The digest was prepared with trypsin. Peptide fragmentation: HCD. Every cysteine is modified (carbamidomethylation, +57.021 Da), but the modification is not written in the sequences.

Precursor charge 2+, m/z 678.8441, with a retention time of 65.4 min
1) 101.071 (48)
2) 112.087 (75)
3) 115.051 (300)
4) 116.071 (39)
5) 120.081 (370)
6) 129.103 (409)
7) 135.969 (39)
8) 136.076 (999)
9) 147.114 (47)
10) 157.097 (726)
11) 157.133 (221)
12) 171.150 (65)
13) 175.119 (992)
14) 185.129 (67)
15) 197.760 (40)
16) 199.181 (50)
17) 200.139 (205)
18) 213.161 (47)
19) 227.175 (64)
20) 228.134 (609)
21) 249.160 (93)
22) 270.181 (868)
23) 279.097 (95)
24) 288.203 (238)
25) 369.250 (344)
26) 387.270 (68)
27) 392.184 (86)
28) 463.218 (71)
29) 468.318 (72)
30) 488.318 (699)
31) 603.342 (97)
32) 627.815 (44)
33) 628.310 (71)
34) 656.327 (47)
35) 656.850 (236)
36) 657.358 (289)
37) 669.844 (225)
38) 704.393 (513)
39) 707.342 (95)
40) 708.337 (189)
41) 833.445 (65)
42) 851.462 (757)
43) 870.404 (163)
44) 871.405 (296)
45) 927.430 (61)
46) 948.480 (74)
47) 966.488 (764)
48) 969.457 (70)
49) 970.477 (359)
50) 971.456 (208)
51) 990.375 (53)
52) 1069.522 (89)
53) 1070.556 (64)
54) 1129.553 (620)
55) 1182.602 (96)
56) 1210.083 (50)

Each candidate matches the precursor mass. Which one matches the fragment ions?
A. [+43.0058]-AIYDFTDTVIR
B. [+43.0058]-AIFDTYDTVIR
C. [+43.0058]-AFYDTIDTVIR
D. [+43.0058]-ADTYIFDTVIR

A.

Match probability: 99%
Fragment ions: immonium R-NH3 (112.087); b1 (115.051); immonium F (120.081); immonium Y (136.076); y1 (175.119); a2 (200.139); internal VI (213.161); b2 (228.134); internal YD (279.097); y2 (288.203); y3 (387.270); internal IYD (392.184); y4 (488.318); y5 (603.342); precursor-H2O++ (669.844); y6 (704.393); y7-H2O (833.445); y7 (851.462); y8-H2O (948.480); y8 (966.488); y9 (1129.553)